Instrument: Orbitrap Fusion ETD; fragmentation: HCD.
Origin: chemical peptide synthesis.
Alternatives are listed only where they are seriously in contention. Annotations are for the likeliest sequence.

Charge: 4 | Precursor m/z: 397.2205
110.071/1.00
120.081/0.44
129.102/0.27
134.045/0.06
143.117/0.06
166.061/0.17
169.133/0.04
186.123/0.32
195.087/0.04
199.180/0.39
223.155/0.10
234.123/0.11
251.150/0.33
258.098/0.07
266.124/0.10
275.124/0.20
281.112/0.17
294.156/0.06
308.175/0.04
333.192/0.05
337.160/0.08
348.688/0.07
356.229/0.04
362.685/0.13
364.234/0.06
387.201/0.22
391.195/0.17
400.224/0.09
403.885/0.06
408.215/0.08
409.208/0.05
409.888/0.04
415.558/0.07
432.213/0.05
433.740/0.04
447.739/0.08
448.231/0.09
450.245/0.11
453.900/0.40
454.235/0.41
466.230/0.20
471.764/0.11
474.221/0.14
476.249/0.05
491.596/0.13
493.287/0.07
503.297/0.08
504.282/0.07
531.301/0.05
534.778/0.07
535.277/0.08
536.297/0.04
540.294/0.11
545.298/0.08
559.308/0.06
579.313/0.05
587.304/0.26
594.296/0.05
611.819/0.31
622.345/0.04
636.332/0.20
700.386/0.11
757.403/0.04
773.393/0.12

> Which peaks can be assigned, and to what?
H immonium: 110.071
F immonium: 120.081
y1+: 134.045
internal-GK: 186.123
internal-HG: 195.087
a2+: 199.180
b4++: 251.150
internal-HQ: 266.124
internal-HH: 275.124
y2+: 281.112
internal-GKF: 333.192
internal-HQA: 337.160
internal-GIGK: 356.229
b3+: 364.234
y7++: 387.201
y3-H2O+: 391.195
y11+++: 408.215
y3+: 409.208
internal-HQAI: 450.245
y12+++: 453.900
y12+++ isotope: 454.235
y4+: 466.230
internal-HHQA: 474.221
y13+++: 491.596
b9++: 504.282
y10-NH3++: 534.778
y10-NH3++ isotope: 535.277
y5+: 579.313
y11++: 611.819
y6+: 636.332
b6+: 700.386
y7+: 773.393

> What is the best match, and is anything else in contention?
LIHHQAIHGIGKFD
Confidence: 0.99
Runners-up: -

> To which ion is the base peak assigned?
Assignment for m/z 110.071: H immonium, i.e. the immonium ion of histidine.

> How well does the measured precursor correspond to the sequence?
The deviation from the calculated m/z of 397.2204 is +0.3 ppm.

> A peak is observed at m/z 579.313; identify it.
It is y5+ at m/z 579.313: the last 5 residues (IGKFD), charge 1+.